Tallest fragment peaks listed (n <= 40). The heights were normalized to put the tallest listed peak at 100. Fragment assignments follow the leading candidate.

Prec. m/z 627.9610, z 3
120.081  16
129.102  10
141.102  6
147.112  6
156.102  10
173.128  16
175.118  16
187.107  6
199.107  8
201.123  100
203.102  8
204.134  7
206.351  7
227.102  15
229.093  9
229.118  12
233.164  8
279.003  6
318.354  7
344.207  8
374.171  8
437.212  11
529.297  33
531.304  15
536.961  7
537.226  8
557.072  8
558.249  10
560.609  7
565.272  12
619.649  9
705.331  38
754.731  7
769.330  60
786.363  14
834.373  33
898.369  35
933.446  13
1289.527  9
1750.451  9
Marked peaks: [(175.118, "y1"), (437.212, "y3"), (565.272, "y4"), (769.330, "y6"), (898.369, "y7"), (201.123, "b2"), (558.249, "b5"), (786.363, "b7"), (705.331, "y6-CH4SO"), (834.373, "y7-CH4SO"), (933.446, "y8-CH4SO"), (173.128, "a2"), (229.093, "int NN"), (229.118, "int LD"), (120.081, "F immonium")]
Possible identities:
  SLNNELDVVEGM(+15.99)QFDR (confidence 99%)
Error: +2.0 ppm; Organism: Candidatus Thiodictyon; Measured neutral mass: 1880.861 Da

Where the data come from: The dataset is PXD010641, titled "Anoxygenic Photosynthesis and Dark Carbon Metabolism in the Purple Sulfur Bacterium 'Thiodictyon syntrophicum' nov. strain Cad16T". The sample was prepared from Candidatus Thiodictyon syntrophicum str. Cad16. Conditions of this sample: strain: Cad16T; genome: GCA_002813775.1; material: cells from in situ dialysis bag culture; medium: autotrophic Pfennig's medium II; setting: Lake Cadagno chemocline, in situ. Digestion protease: trypsin. Acquisition: HCD on Q Exactive.